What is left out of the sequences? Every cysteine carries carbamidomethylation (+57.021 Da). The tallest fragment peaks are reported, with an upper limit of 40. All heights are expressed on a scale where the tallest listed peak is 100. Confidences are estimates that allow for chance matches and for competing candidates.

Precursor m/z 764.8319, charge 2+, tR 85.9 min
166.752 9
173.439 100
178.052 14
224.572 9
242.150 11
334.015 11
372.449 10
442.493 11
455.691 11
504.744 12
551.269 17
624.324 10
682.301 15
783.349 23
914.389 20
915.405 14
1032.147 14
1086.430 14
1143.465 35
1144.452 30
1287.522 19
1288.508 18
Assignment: AGLGSGGDMTMSMTGR
Estimated probability: 90%
Mods: none
Molecular formula: C58H101N19O23S3
Intensity explained: 36%
Cleavages seen: 7 of 15
Organism: Mus musculus
Measured neutral mass: 1527.649 Da
Assigned peaks: 242.150: b3; 551.269: y5; 682.301: y6; 783.349: y7; 914.389: y8; 1086.430: y10; 1143.465: y11; 1287.522: y13

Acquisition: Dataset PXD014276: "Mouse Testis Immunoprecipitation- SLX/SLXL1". Source species: Mus musculus. Conditions of this sample: material: testis lysate; treatment: SLX/SLXL1 antibody immunoprecipitation. Digestion protease: trypsin. How were the ions fragmented? By HCD.